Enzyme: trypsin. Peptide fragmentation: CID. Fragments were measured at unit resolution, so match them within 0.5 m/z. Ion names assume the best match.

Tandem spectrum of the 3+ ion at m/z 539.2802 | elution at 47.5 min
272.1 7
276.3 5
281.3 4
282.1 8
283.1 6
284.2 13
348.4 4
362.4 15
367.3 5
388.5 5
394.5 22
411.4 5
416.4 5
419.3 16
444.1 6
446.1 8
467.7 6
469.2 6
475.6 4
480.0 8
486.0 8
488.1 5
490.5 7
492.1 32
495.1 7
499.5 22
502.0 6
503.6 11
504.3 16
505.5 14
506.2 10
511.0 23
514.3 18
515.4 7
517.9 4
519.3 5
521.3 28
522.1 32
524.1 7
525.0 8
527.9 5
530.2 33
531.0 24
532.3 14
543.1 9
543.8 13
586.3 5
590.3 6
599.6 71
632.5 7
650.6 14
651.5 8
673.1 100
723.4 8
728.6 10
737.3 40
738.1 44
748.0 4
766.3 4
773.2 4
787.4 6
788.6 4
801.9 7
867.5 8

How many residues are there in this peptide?
Residue count: 15.

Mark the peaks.
416.4 (y4+), 503.6 (y5+ +S), 650.6 (y6+ +M(+15.99)), 787.4 (y7+ +H), 394.5 (y7++), 444.1 (y8++ +V), 543.1 (y10++ +PT), 599.6 (y11++ +I), 673.1 (y12++ +F), 737.3 (y13++ +E), 492.1 (y13+++), 773.2 (y14++ +A), 419.3 (b4+), 532.3 (b5+ +I), 632.5 (y6-H2O+), 728.6 (y13-H2O++), 514.3 (b5-H2O+), 515.4 (b5-H2O+ isotope), 651.5 (y6+ isotope)

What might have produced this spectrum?
AAEFIPTVHM(+15.99)SLAGR [99%]

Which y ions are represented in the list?
y4, y5, y6, y7, y8, y10, y11, y12, y13 and y14.

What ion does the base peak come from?
That peak, m/z 673.1, is y12++: the last 12 residues (FIPTVHMSLAGR), charge 2+.